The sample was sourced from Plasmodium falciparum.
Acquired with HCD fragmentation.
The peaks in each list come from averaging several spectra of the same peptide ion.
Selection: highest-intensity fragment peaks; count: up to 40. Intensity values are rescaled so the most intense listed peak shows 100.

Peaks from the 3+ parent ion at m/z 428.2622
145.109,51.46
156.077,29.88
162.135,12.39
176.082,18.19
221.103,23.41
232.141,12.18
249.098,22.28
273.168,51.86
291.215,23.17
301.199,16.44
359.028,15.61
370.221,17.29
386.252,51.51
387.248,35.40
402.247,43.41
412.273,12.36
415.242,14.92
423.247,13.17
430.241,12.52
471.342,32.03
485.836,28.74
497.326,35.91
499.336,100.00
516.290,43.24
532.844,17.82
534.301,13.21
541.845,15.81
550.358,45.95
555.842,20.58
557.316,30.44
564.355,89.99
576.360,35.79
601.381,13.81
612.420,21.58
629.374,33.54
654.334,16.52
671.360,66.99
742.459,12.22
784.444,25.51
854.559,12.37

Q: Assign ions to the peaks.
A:
ion	m/z
tag ion	145.109
y1	156.077
b1	273.168
b2	386.252
internal NK[iTRAQ4plex]	387.248
internal K[iTRAQ4plex]E	402.247
a3	471.342
b3	499.336
internal NK[iTRAQ4plex]E	516.290
b7-NH3++	555.842
y3	557.316
b7++	564.355
b4	612.420
internal INK[iTRAQ4plex]E	629.374
y4-NH3	654.334
y4	671.360
y5	784.444

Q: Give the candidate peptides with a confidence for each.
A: [iTRAQ4plex]-QLIINK[iTRAQ4plex]EH
ID confidence: 99%